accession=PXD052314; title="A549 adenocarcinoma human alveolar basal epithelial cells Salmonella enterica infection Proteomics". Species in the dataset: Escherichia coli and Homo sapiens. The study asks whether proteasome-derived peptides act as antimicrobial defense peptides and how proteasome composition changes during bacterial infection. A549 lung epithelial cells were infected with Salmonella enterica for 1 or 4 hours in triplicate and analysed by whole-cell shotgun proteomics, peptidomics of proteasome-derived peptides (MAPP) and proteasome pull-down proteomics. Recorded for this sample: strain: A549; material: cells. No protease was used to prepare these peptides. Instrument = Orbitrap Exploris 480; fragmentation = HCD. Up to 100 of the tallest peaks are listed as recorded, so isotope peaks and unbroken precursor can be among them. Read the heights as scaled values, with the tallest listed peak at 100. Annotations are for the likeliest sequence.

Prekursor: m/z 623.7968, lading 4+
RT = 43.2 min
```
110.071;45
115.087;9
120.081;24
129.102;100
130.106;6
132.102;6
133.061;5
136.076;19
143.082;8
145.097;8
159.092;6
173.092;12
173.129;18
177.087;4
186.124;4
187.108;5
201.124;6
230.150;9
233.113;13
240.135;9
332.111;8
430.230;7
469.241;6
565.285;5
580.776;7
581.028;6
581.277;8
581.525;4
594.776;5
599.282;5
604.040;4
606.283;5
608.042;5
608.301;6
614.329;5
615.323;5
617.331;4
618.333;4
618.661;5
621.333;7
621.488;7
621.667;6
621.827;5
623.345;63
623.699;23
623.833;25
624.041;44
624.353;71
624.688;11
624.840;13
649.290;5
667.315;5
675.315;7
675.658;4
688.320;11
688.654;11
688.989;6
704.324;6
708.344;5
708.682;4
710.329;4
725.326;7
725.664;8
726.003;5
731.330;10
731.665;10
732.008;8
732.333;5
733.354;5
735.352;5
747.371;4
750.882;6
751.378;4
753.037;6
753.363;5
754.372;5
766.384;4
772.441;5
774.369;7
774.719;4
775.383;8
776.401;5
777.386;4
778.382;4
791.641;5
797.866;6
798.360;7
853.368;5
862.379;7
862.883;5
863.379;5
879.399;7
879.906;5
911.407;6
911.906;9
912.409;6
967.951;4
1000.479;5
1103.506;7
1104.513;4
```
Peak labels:
y2 233.113
y4 469.241
y6 731.330
y15(2+) 911.407
y16(2+) 967.951
y18(3+) 688.320
y20(4+) 580.776
b2 173.092
b4 430.230
b13(2+) 725.326
b18(3+) 675.315
b19(3+) 708.344
a2 145.097
Imm-H 110.071
Imm-F 120.081
y20(4+) iso1 581.028
y20(4+) iso2 581.277
y20(4+) iso3 581.525
y18(3+) iso1 688.654
y18(3+) iso2 688.989
b19(3+) iso1 708.682
y6 iso1 732.333
y15(2+) iso1 911.906
y15(2+) iso2 912.409
Putative IDs:
1) ATKEGALCEENM[Oxidation]RGVRFDVHDV (secure)
Mass error: -0.1 ppm | Intensity explained: 23% | Bond coverage: 9 of 21 | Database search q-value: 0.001 | Taxon: Homo sapiens | Neutral mass: 2491.158 Da